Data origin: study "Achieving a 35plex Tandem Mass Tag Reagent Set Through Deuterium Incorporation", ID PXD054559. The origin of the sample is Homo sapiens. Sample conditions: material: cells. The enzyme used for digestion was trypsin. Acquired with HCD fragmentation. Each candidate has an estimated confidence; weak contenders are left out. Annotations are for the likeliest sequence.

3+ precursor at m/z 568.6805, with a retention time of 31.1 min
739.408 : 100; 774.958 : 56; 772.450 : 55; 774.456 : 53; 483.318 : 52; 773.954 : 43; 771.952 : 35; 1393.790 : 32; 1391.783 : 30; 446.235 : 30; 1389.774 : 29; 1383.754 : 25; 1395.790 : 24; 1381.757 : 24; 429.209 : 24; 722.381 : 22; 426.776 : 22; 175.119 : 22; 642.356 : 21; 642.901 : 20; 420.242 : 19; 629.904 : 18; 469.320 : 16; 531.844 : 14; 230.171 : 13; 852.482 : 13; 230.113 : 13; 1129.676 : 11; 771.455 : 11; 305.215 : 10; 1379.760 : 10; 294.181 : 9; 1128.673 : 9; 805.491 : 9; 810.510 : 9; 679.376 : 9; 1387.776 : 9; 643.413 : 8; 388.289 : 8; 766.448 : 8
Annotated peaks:
175.119 → y1
294.181 → internal PPV
305.215 → tag ion
420.242 → b1
426.776 → b2^2
429.209 → y4-NH3
446.235 → y4
483.318 → b3^2
531.844 → b4^2
629.904 → b6^2
642.356 → y6
642.901 → y9^2
722.381 → y7-NH3
739.408 → y7
852.482 → y8
Best match: [+304.2071]-DK[+304.2071]LPPVPSSR (confidence 99%)
PTMs: a TMTpro tag on the N-terminus and a TMTpro tag on K2
Monoisotopic mass: 1703.0227 Da
Error: -1.8 ppm
Intensity explained: 42%
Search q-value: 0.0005
Protein match: E3 ubiquitin-protein ligase CBL (CBL, P22681)
Location: 576-585
Protein's organism: Homo sapiens
Residues the ladder does not order: P5-V6, P7-S9